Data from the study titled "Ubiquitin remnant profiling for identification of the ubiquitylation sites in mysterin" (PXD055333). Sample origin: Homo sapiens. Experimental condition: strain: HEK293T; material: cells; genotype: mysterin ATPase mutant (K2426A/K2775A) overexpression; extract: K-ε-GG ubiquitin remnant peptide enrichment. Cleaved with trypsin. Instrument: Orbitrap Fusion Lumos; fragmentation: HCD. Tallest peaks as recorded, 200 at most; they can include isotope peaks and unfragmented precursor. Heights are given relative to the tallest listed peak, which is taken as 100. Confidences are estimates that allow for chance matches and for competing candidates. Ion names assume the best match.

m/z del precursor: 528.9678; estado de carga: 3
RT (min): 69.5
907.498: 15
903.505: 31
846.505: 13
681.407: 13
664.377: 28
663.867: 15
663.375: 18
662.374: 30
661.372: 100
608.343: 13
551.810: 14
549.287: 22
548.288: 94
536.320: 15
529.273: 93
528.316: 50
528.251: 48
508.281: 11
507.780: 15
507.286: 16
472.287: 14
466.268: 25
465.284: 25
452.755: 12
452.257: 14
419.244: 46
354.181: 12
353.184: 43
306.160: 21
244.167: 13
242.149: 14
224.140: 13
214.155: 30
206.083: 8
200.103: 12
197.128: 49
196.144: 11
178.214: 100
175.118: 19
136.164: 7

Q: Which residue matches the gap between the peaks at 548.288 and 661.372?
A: The match is leucine or isoleucine (L/I): gap 113.084, residue mass 113.084.

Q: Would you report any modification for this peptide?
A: Yes, it carries a diglycine remnant of ubiquitin on K7.

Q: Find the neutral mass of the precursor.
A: 1583.882 Da = 3 × (m/z − 1.00728).

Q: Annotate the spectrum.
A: 175.118 y1, 306.160 y2, 419.244 y3, 548.288 y4, 661.372 y5, 903.505 y6, 452.257 y6++, 551.810 y8++, 608.343 y9++, 242.149 b2, 507.286 y7-H2O++, 507.780 y7-NH3++, 663.867 y10-NH3++, 224.140 b2-H2O, 353.184 b3-NH3, 465.284 b4-H2O, 466.268 b4-NH3, 536.320 b5-H2O, 664.377 b6-H2O, 907.498 b7-NH3, 214.155 a2, 200.103 internal AQ, 452.755 y6++ isotope, 508.281 y7-NH3++ isotope, 549.287 y4 isotope, 662.374 y5 isotope, 663.375 y5 2nd isotope

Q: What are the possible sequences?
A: QIQLAQK[GG]LEIMR - secure

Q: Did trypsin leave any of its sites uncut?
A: None present.

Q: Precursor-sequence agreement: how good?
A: From the calculated m/z, 528.9679, an error of -0.1 ppm follows.